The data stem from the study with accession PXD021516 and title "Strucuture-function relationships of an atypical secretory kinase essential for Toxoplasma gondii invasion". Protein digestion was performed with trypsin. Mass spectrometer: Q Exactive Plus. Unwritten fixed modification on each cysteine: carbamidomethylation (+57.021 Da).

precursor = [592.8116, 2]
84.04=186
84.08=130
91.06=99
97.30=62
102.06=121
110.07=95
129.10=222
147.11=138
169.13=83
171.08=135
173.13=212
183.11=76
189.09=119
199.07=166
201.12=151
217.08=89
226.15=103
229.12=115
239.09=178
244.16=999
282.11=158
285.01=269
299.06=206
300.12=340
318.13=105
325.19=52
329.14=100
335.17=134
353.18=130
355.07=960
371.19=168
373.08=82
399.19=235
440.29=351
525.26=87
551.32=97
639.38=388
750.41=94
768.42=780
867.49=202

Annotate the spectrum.
| m/z | ion |
|---|---|
| 147.11 | y1 +K |
| 244.16 | y2 +P |
| 440.29 | y4 +PV |
| 639.38 | y6 +AQ |
| 768.42 | y7 +E |
| 867.49 | y8 +V |
| 217.08 | b2 +ES |
| 318.13 | b3 +T |
| 129.10 | y1-H2O |
| 226.15 | y2-H2O |
| 551.32 | y5-NH3 |
| 750.41 | y7-H2O |
| 199.07 | b2-H2O |
| 300.12 | b3-H2O |
| 399.19 | b4-H2O |
| 102.06 | a1 |
| 189.09 | a2 |
| 173.13 | int(TV-CO) |
| 183.11 | int(TV-H2O) |
| 201.12 | int(TV) |
| 229.12 | int(VE) |
| 325.19 | int(QPV) |
| 329.14 | int(EAQ) |
| 84.04 | immonium E-H2O |
| 84.08 | immonium K-NH3 |

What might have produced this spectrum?
ESTVEAQPVPK
Assignment confidence: 99%

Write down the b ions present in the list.
b2 and b3.